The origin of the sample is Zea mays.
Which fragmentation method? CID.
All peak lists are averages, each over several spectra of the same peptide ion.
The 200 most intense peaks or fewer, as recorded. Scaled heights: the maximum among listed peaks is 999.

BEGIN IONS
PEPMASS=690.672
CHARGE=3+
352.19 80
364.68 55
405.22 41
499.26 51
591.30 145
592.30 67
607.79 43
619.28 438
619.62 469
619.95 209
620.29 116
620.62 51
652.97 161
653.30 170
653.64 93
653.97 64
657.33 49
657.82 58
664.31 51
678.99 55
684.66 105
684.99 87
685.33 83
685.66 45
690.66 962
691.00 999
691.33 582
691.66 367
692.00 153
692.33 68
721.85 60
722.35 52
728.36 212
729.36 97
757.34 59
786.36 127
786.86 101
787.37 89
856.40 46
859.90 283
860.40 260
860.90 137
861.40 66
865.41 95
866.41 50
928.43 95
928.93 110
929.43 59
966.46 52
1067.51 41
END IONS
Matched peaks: y3 +MVR (405.22) | y4 +W (591.30) | y5 +H (728.36) | y5^2+ (364.68) | y6 +H (865.41) | y7 +T (966.46) | y8 +T (1067.51) | y9^2+ +F (607.79) | y10^2+ +V (657.33) | y11^2+ +E (721.85) | y12^2+ +E (786.36) | y13^2+ +F (859.90) | y14^2+ +H (928.43) | y14^3+ (619.28) | y15^3+ +T (652.97) | b3 +LTH (352.19) | b4 +F (499.26) | b6 +EE (757.34) | b7 +V (856.40) | a6 (729.36) | precursor-H2O^3+ (684.66) | precursor^3+ (690.66) | y4 isotope (592.30) | y14^3+ isotope (619.62) | y14^3+ 2nd isotope (619.95) | y14^3+ 3rd isotope (620.29) | y15^3+ isotope (653.30) | y15^3+ 2nd isotope (653.64) | y15^3+ 3rd isotope (653.97) | y10^2+ isotope (657.82) | precursor-H2O^3+ isotope (684.99) | precursor-H2O^3+ 2nd isotope (685.33) | precursor-H2O^3+ 3rd isotope (685.66) | precursor^3+ isotope (691.00) | precursor^3+ 2nd isotope (691.33) | precursor^3+ 3rd isotope (691.66) | y11^2+ isotope (722.35) | y12^2+ isotope (786.86) | y12^2+ 2nd isotope (787.37) | y13^2+ isotope (860.40) | y13^2+ 2nd isotope (860.90) | y13^2+ 3rd isotope (861.40) | y6 isotope (866.41) | y14^2+ isotope (928.93) | y14^2+ 2nd isotope (929.43)
Rank 1: LTHFEEVFTTHHWMVR (high)
Chemical formula: C96H136N26O24S; Share of listed intensity explained: 95%; Bonds covered: 13 of 15; Stretches of unproven order: M14-R16